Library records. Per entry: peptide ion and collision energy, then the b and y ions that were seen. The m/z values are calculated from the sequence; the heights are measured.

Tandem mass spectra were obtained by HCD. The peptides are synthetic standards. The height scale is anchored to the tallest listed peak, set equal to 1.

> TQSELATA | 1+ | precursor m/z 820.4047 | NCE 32
191.103: 0.13 y2 / 230.114: 1.00 b2 / 317.146: 0.26 b3 / 446.188: 0.50 b4 / 559.272: 0.13 b5 / 630.309: 0.08 b6 / 731.357: 0.04 b7

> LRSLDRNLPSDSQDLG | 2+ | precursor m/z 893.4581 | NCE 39
189.123: 0.04 y2 / 270.192: 0.11 b2 / 357.224: 0.06 b3 / 470.309: 0.04 b4 / 576.828: 0.05 b10^2+ / 585.336: 0.63 b5 / 634.341: 1.00 b11^2+ / 677.857: 0.04 b12^2+
741.437: 0.04 b6 / 741.887: 0.04 b13^2+ / 799.400: 0.50 b14^2+ / 818.353: 0.06 y8 / 1201.581: 0.12 y11 / 1516.724: 0.06 y14

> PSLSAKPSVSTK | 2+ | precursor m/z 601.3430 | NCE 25
147.113: 0.23 y1 / 185.092: 0.32 b2 / 248.160: 0.17 y2 / 298.176: 0.23 b3 / 335.193: 0.22 y3 / 385.208: 0.18 b4 / 452.759: 0.10 y9^2+ / 456.245: 0.22 b5
509.301: 0.72 y10^2+ / 528.290: 0.04 b11^2+ / 552.817: 0.81 y11^2+ / 584.340: 0.46 b6 / 618.346: 1.00 y6 / 746.441: 0.34 y7 / 817.478: 0.38 y8 / 867.493: 0.12 b9
904.510: 0.83 y9 / 954.525: 0.14 b10 / 1017.594: 0.27 y10 / 1055.573: 0.17 b11 / 1104.626: 0.21 y11

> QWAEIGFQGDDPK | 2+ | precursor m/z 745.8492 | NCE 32
147.113: 0.14 y1 / 244.166: 1.00 y2 / 315.145: 0.11 b2 / 359.193: 0.02 y3 / 386.182: 0.06 b3 / 515.225: 0.02 b4 / 531.241: 0.15 y5 / 659.299: 0.08 y6
806.368: 0.11 y7 / 863.389: 0.52 y8 / 976.473: 0.19 y9 / 1105.516: 0.08 y10 / 1176.553: 0.24 y11